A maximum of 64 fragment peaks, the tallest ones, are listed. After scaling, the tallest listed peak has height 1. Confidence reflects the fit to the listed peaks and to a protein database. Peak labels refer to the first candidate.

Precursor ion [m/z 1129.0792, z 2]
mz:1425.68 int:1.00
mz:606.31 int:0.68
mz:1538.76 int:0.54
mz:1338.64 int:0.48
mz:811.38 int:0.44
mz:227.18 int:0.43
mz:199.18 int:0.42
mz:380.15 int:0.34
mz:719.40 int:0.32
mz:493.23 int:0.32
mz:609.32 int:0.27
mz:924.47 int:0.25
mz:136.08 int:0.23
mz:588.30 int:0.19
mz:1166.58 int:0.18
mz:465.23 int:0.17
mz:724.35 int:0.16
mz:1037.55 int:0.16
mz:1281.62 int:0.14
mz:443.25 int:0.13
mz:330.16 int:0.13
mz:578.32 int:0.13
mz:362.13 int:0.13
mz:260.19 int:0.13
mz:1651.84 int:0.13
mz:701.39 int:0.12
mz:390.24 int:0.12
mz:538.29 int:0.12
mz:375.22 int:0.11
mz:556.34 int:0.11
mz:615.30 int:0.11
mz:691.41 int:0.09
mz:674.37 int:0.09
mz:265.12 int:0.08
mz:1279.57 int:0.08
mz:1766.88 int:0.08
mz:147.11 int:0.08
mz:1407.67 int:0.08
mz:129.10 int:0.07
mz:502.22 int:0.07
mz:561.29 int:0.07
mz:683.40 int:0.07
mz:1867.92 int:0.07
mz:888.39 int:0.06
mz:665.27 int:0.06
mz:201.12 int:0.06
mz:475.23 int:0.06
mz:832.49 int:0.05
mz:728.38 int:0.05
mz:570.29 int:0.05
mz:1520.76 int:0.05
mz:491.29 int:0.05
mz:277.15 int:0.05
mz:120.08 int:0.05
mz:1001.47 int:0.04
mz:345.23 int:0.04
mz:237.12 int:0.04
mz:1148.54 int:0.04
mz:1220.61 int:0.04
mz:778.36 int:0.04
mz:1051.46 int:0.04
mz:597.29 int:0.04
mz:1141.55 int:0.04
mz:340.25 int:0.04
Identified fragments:
1425.68 → y(13)
606.31 → b(5)
1538.76 → y(14)
1338.64 → y(12)
811.38 → y(7)
227.18 → b(2)
199.18 → a(2)
380.15 → internal-YTD
719.40 → b(6)
493.23 → internal-IYTD
609.32 → y(5)
924.47 → y(8)
136.08 → imm Y
588.30 → b(5)-18
724.35 → y(6)
1037.55 → y(9)
1281.62 → y(11)
443.25 → internal-TDII
330.16 → internal-TDI
578.32 → a(5)
362.13 → internal-YTD-18
1651.84 → y(15)
701.39 → b(6)-18
390.24 → b(3)
538.29 → y(4)
375.22 → y(3)
691.41 → a(6)
265.12 → internal-YT
1766.88 → y(16)
147.11 → y(1)
1407.67 → y(13)-18
129.10 → y(1)-18
1867.92 → y(17)
1520.76 → y(14)-18
491.29 → b(4)
277.15 → internal-IY
237.12 → internal-YT-28
1220.61 → b(11)
First choice: IIYTDIISGDELLSDAYDLK
Assignment confidence: secure
Competing matches: none close
Modified residues: none
Error: +1.1 ppm
Cleavages seen: 16 of 19
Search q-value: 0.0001
Observed mass: 2256.144 Da
Stretches of unproven order: D10-E11, D18-L19

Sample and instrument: Protease for the digest: trypsin.